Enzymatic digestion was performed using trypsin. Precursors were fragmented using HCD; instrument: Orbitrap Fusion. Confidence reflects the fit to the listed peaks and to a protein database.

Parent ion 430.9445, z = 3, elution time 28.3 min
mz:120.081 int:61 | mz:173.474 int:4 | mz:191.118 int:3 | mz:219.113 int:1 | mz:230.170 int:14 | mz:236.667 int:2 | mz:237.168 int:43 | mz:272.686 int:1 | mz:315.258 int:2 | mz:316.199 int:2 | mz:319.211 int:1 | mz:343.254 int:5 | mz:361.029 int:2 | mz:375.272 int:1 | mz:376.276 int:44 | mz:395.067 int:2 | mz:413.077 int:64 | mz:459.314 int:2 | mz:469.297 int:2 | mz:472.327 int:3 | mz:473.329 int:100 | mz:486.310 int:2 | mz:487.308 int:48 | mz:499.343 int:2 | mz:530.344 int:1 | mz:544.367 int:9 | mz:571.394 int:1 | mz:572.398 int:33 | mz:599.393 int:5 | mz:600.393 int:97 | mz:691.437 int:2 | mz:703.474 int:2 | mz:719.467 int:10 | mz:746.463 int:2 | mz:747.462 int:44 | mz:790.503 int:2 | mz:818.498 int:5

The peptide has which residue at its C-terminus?
K = lysine.

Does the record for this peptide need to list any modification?
Yes, record a TMT 6/10/11-plex tag on the N-terminus and a TMT 6/10/11-plex tag on K8.

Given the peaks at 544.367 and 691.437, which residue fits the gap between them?
The separation is 147.070, consistent with phenylalanine (F) at residue mass 147.068.

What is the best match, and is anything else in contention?
(tmt)-LSGIFAPK(tmt)
Confidence: good, 85%

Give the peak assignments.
[(120.08, "immonium F"), (191.12, "internal-FA-CO"), (219.11, "internal-FA"), (230.17, "cleaved tag"), (237.17, "y2(2+)"), (272.69, "y3(2+)"), (315.26, "a1"), (343.25, "b1"), (376.28, "y1"), (459.31, "a3"), (469.30, "b3-H2O"), (473.33, "y2"), (487.31, "b3"), (544.37, "y3"), (572.40, "a4"), (600.39, "b4"), (691.44, "y4"), (719.47, "a5"), (747.46, "b5"), (790.50, "a6"), (818.50, "b6")]

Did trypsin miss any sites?
No missed cleavages.